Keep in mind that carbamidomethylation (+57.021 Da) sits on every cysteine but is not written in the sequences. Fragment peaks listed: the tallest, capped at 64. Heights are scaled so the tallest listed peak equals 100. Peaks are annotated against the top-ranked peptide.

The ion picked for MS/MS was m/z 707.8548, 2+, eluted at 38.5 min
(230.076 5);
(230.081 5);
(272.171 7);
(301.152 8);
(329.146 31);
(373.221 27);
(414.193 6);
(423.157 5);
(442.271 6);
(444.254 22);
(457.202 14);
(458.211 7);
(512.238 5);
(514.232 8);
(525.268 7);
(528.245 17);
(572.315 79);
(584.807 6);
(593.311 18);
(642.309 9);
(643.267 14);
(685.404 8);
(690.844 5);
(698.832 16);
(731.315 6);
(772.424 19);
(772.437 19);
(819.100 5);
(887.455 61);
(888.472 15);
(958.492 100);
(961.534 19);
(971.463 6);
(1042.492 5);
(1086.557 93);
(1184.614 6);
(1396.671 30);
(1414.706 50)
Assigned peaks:
m/z 272.17: y2 +PR
m/z 373.22: y3 +T
m/z 444.25: y4 +A
m/z 572.32: y5 +Q
m/z 685.40: y6 +L
m/z 772.44: y7 +S
m/z 887.46: y8 +D
m/z 958.49: y9 +A
m/z 1086.56: y10 +Q
m/z 593.31: y11^2 +V
m/z 230.08: b2 +ND
m/z 329.15: b3 +V
m/z 457.20: b4 +Q
m/z 528.25: b5 +A
m/z 643.27: b6 +D
m/z 1042.49: b10
m/z 584.81: y11-NH3^2
m/z 642.31: y12-NH3^2
m/z 301.15: a3
m/z 698.83: precursor-H2O^2
Putative peptide: NDVQADSLQATPR, 99%
Calculated monoisotopic mass: 1413.6848 Da | Share of listed intensity explained: 73%

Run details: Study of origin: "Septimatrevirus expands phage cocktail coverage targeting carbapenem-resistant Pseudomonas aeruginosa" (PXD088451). Cleavage enzyme: trypsin. The instrument in this experiment was timsTOF HT.